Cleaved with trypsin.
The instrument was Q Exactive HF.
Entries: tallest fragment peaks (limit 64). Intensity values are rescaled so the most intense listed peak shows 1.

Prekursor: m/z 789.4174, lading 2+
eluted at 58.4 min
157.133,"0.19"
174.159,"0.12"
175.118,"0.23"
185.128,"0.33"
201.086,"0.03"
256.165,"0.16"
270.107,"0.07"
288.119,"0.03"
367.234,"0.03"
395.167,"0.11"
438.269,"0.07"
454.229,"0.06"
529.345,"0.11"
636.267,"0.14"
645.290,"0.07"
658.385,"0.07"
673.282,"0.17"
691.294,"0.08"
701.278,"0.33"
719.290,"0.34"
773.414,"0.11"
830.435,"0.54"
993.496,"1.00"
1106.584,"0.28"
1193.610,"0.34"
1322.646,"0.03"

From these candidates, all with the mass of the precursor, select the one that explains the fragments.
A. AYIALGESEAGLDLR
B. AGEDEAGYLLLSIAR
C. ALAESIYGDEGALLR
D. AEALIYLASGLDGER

C. Ion matches (b and y): 2 for A, 1 for B, 11 for C and 3 for D.

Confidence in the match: 0.90
Ions assigned:
| m/z | ion |
|---|---|
| 175.118 | y1 |
| 529.345 | y5 |
| 658.385 | y6 |
| 773.414 | y7 |
| 830.435 | y8 |
| 993.496 | y9 |
| 1106.584 | y10 |
| 1193.610 | y11 |
| 1322.646 | y12 |
| 185.128 | b2 |
| 256.165 | b3 |
| 454.229 | b5-H2O |
| 157.133 | a2 |
| 201.086 | int AE |
| 270.107 | int AES-H2O |
| 288.119 | int AES |